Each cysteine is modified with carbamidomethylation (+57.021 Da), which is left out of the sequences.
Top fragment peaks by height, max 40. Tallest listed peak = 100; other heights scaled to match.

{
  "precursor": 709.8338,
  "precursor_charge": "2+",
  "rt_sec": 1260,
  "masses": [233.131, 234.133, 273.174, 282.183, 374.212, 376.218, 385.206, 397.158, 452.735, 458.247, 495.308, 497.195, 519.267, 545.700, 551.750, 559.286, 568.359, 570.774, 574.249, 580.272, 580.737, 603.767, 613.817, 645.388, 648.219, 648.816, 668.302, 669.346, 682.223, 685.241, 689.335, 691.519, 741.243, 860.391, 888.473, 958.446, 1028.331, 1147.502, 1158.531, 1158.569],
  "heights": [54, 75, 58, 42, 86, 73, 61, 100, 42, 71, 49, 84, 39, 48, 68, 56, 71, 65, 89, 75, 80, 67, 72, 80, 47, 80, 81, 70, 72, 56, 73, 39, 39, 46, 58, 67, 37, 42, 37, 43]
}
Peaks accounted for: a(2) 233.131, b(3) 374.212, y(5) 559.286, y(11)-H2O 2+ 570.774, b(8) 860.391, b(11) 1147.502, y(11) 1158.531
Best match: M(+15.99)IIEGDGQTADPR (good)
Mods: oxidation on M1 | Elemental formula: C57H95N17O23S | Calculated monoisotopic mass: 1417.6507 Da | Precursor mass error: +1.6 ppm | Explained intensity: 15% | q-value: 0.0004 | Protein: Localization factor PodJL (podJ, B8GXA0) | Location: 38-50 | Measured neutral mass: 1417.653 Da

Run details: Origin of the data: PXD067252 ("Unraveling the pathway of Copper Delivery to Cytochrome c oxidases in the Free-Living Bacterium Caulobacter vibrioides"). The specimen is from Caulobacter vibrioides NA1000. Recorded for this sample: strain: NA1000; material: whole cells. The peptides result from digestion with trypsin. The peptides were measured on timsTOF Pro.